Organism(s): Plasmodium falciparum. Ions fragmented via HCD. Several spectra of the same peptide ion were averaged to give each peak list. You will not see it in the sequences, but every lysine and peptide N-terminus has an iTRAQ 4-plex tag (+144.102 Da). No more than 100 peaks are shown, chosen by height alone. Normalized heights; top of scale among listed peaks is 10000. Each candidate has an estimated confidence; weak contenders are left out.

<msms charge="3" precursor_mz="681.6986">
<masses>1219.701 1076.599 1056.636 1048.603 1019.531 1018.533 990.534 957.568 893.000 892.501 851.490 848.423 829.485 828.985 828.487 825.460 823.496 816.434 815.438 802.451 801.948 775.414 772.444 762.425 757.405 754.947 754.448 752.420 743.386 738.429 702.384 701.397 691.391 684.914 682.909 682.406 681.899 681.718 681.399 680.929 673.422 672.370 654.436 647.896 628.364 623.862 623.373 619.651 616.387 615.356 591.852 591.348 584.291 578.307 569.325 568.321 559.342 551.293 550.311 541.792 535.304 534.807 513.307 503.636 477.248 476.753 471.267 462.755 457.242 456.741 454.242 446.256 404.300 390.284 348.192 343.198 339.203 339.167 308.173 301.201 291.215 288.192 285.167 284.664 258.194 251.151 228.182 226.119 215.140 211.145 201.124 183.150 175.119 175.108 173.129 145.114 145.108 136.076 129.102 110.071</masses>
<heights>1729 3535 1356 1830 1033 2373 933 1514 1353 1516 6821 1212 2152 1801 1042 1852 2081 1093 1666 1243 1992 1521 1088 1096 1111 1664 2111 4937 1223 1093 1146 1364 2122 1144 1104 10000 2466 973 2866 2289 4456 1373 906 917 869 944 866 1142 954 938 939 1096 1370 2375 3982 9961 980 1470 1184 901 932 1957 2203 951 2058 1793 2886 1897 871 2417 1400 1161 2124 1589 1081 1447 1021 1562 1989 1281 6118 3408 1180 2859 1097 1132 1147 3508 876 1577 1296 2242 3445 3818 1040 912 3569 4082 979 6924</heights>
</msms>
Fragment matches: 175.119 y1; 848.423 y7; 1018.533 y9; 446.256 b3; 559.342 b4; 775.414 b6; 456.741 b7++; 541.792 b9++; 743.386 y6-H2O; 628.364 b5-H2O; 757.405 b6-H2O; 110.071 imm(H); 145.108 whole tag; 457.242 b7++ isotope; 1019.531 y9 isotope
Best hit: MAVISEHLGLSW[Oxidation]AELAR, near certain
Share of listed intensity explained: 15%
Bond coverage: 8 of 16
Order not fixed by the main ion series: M1-V3, S5-E6, S11-A16